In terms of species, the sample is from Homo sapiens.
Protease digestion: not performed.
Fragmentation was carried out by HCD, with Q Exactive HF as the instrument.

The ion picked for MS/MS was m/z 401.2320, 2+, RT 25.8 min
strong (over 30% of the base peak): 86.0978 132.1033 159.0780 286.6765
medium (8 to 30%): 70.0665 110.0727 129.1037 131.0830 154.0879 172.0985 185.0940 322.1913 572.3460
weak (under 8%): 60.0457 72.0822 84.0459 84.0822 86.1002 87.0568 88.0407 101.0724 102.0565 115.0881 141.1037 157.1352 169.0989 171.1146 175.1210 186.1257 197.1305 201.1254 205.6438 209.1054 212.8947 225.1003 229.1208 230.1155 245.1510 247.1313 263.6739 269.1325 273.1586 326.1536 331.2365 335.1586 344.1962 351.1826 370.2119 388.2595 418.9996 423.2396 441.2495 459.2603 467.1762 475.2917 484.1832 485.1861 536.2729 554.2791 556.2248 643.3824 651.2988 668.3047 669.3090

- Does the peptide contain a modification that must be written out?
  No, nothing to report.

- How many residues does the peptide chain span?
  Peptide length = 9 residues.

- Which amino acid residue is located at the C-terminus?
  That is leucine or isoleucine (L/I).

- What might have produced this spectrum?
  1) SAAPSGKAI 95%
2) SAAPSKAGL 5%

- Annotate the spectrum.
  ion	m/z
a1	60.05
P immonium	70.07
K-NH3 immonium	84.08
L/I immonium	86.10
a2	131.08
y1	132.10
internal-AP-CO	141.10
b2	159.08
internal-AP	169.10
internal-PS	185.09
internal-GK	186.13
b3	230.12
internal-SGK	273.16
y6^2	286.68
y7^2	322.19
y3	331.24
internal-SGKA	344.20
internal-PSGK	370.21
y4	388.26
internal-PSGKA	441.25
y5	475.29
y6	572.35
y7	643.38

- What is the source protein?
  tRNA (34-2'-O)-methyltransferase regulator WDR6 (WDR6, Q9NNW5), residues 468 to 476.

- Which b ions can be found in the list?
  b2 and b3.